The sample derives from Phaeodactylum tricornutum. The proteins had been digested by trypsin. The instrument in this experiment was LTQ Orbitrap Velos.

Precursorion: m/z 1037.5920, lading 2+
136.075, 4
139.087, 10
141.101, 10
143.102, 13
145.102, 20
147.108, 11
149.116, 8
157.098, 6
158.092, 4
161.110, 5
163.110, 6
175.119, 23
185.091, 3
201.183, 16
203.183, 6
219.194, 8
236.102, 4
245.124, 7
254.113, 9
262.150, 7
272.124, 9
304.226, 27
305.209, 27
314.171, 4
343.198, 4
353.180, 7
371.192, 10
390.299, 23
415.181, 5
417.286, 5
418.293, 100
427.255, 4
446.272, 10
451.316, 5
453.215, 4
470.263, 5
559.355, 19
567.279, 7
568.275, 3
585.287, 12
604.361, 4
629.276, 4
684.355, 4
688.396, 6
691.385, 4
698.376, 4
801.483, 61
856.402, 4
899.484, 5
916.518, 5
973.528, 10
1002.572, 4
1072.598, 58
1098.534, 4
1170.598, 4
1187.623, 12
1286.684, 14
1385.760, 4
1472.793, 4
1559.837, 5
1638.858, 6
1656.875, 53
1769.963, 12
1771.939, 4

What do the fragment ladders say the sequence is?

The precursor at m/z 1037.5920 with charge 2+ has a neutral mass of 2073.169 Da.

y ions: C-terminus first, starting mass water plus a proton (19.018):
y1 175.119: +156.101 = R
y2 262.150: +87.031 = S
y4 446.272: +184.122 = a gap (could be A + L/I, in either order)
y5 559.355: +113.083 = L/I
y6 688.396: +129.041 = E
y7 801.483: +113.087 = L/I
y9 973.528: +172.045 = a gap (could be D + G, in either order)
y10 1072.598: +99.070 = V
y11 1187.623: +115.025 = D
y12 1286.684: +99.061 = V
y13 1385.760: +99.076 = V
y14 1472.793: +87.033 = S
y15 1559.837: +87.044 = S
y16 1656.875: +97.038 = P
What remains between the final y ion and the whole peptide (MH+)? 417.30 = L/I with the terminal +304.21

The b series is read from the N-terminus and starts from a proton (1.007):
b1 418.293: +417.286 = L/I with the terminal +304.21
b 1002.572: +584.279 = a stretch that the mass alone does not identify

These steps get as far as (itraq8)-LPSSVVDV{172.045}LEL{184.122}SR, leaving the gaps open. L stands for leucine or isoleucine, which have the same mass.

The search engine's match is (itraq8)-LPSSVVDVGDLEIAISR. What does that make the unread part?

172.045: GD, 172.048 by calculation
184.122: AI, 184.121 by calculation
Calculated mass 2073.162 Da; observed 2073.169 Da.

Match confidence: 99%
Assignments: 157.098 [int(VG)], 158.092 [y1-17], 175.119 [y1], 185.091 [int(PS)], 245.124 [y2-17], 254.113 [int(PSS-18)], 262.150 [y2], 272.124 [int(PSS)], 314.171 [int(VVD)], 371.192 [int(PSSV)], 390.299 [a1], 415.181 [int(GDLE)], 418.293 [b1], 427.255 [int(LEIA)], 446.272 [y4], 470.263 [int(PSSVV)], 559.355 [y5], 585.287 [int(PSSVVD)], 688.396 [y6], 801.483 [y7], 899.484 [y8-17], 973.528 [y9], 1002.572 [b7], 1072.598 [y10], 1170.598 [y11-17], 1187.623 [y11], 1286.684 [y12], 1385.760 [y13], 1472.793 [y14], 1559.837 [y15], 1638.858 [y16-18], 1656.875 [y16]